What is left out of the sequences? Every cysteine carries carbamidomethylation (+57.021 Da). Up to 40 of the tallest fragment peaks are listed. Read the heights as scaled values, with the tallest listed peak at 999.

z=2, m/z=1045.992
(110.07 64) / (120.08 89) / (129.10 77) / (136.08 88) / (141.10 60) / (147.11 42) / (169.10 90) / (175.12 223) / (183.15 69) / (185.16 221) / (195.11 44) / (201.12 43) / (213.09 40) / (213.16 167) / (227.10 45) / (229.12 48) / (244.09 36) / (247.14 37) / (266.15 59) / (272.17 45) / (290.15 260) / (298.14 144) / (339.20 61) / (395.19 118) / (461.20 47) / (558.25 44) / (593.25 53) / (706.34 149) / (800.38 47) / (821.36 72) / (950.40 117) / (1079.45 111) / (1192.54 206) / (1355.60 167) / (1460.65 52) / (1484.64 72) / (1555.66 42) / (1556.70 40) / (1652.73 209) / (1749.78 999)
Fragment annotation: y1 at 175.12 | y2 at 290.15 | y5 at 593.25 | y6 at 706.34 | y7 at 821.36 | y8 at 950.40 | y9 at 1079.45 | y10 at 1192.54 | y11 at 1355.60 | y12 at 1484.64 | y13 at 1555.66 | y14 at 1652.73 | y15 at 1749.78 | b2 at 213.16 | a2 at 185.16 | int PA-CO at 141.10 | int PA at 169.10 | int PP at 195.11 | int DL-CO at 201.12 | int EP at 227.10 | int DL at 229.12 | int PPA at 266.15 | int PAE at 298.14 | int EPPA at 395.19 | int PAEY at 461.20 | int PPAEY at 558.25 | imm Y at 136.08
Proposed peptide: VLEPPAEYLEEDLTSDDR
Confidence in the match: near certain, 99%
Modified residues: none
Monoisotopic mass: 2089.9692 Da
Bonds covered: 14 of 17
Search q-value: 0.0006
Residues whose order the peaks leave open: V1-L2, T14-D16

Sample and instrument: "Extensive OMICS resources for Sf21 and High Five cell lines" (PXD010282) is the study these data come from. Species listed for the study: Spodoptera frugiperda and Trichoplusia ni. Sample conditions: strain: Sf21; material: cells; extract: tryptic peptides, high pH reversed-phase prefractionated; method: MaxQuant Andromeda peak list, HCD FTMS. The proteins had been digested by trypsin. These are deconvoluted peaks, so an ion of higher charge, the precursor included, can appear at its 1+ m/z.